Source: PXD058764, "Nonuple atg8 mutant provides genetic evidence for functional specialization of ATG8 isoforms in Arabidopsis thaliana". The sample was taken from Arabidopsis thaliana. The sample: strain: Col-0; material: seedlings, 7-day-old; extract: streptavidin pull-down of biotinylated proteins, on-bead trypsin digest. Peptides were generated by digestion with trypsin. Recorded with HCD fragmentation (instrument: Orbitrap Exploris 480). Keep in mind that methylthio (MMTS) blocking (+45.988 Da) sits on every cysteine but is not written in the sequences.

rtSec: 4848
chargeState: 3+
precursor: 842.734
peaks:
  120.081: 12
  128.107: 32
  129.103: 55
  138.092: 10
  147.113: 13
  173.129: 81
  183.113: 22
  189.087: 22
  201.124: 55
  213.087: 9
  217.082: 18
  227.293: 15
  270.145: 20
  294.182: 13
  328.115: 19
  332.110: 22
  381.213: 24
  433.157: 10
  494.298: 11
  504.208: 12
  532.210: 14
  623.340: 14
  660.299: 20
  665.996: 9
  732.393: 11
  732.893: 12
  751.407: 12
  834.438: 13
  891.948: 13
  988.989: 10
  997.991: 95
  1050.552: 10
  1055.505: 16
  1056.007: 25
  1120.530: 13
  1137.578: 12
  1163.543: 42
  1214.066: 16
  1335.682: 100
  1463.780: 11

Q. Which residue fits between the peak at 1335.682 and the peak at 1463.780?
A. The step is 128.098; lysine (K) has residue mass 128.095 and matches it.

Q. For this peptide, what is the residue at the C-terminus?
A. Lysine, symbol K.

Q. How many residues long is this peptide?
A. 23 residues long.

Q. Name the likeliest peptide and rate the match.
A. VTSEDPDDGFKPTSGEIQELSFK, confident

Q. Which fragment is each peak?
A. 120.081 (imm F), 129.103 (y1-H2O), 147.113 (y1), 173.129 (a2), 183.113 (b2-H2O), 189.087 (internal TS), 201.124 (b2), 213.087 (internal DP), 217.082 (internal SE), 270.145 (b3-H2O), 294.182 (y2), 328.115 (internal DPD), 332.110 (internal SED), 381.213 (y3), 433.157 (internal TSED), 494.298 (y4), 623.340 (y5), 660.299 (internal PDDGFK), 732.393 (y13++), 732.893 (y13++ 13C), 751.407 (y6), 834.438 (y15++), 891.948 (y16++), 988.989 (y18-H2O++), 997.991 (y18++), 1050.552 (y9), 1055.505 (y19++), 1056.007 (y19++ 13C), 1137.578 (y10), 1163.543 (y21++), 1214.066 (y22++), 1335.682 (y12), 1463.780 (y13)